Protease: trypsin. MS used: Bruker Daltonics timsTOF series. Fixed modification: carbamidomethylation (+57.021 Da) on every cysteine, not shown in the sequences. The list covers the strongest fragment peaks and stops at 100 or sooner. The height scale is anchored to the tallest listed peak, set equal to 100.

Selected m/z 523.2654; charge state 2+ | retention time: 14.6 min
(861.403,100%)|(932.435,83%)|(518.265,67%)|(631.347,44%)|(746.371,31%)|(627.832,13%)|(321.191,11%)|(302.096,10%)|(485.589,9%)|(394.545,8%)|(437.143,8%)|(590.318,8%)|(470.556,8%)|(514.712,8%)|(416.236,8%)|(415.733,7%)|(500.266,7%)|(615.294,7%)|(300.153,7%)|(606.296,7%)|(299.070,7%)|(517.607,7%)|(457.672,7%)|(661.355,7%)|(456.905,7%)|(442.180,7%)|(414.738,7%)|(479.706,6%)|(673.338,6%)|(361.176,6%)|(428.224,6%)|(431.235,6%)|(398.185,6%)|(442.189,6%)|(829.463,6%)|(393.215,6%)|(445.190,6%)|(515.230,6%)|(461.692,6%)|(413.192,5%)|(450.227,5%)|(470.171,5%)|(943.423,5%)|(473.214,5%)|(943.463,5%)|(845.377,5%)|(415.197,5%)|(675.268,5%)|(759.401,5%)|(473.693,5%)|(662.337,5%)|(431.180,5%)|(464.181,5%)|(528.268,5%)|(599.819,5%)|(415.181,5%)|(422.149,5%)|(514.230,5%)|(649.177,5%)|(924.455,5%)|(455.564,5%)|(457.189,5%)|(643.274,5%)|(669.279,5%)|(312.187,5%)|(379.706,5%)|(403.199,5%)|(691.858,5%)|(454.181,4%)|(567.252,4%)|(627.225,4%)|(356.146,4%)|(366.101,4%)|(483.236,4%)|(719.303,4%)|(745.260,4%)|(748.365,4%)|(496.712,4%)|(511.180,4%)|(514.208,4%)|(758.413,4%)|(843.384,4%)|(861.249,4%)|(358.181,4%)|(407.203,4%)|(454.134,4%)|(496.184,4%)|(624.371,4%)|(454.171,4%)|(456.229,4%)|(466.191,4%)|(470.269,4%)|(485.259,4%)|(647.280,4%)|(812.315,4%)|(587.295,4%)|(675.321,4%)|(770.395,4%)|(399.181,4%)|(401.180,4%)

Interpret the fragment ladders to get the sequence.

The precursor, m/z 523.2654 with charge state 2+, has neutral mass 1044.516 Da.

Reading the y ions from the C-terminus, with water plus a proton (19.018) as the start:
y? 431.235: +412.217 = residues not identified by this step
y? 518.265: +87.030 = S
y? 631.347: +113.082 = L/I
y? 746.371: +115.024 = D
y? 861.403: +115.032 = D
y? 932.435: +71.032 = A
How far from the last y ion to MH+? 113.09 = L/I

b ions, from the N-terminus, starting at a proton (1.007):
b? 300.153: +299.146 = a gap that fits L/I + W (order open)
b? 415.181: +115.028 = D
b? 528.268: +113.087 = L/I
b? 615.294: +87.026 = S
From the last b ion to the whole peptide (MH+, less water): 412.22 = residues not identified by this step

That gives LADDLS{412.217}; these steps do not settle the rest. L stands for leucine or isoleucine, which have the same mass.

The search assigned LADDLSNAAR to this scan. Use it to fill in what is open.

412.217 = NAAR (calculated 412.218)
Calculated mass 1044.520 Da; observed 1044.516 Da.

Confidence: 99%
Peak annotations: 861.403 y(8); 932.435 y(9); 518.265 y(5); 631.347 y(6); 746.371 y(7); 302.096 internal ADD; 500.266 a(5); 615.294 b(6); 300.153 b(3); 431.235 y(4); 528.268 b(5); 415.181 b(4); 843.384 y(8)-H2O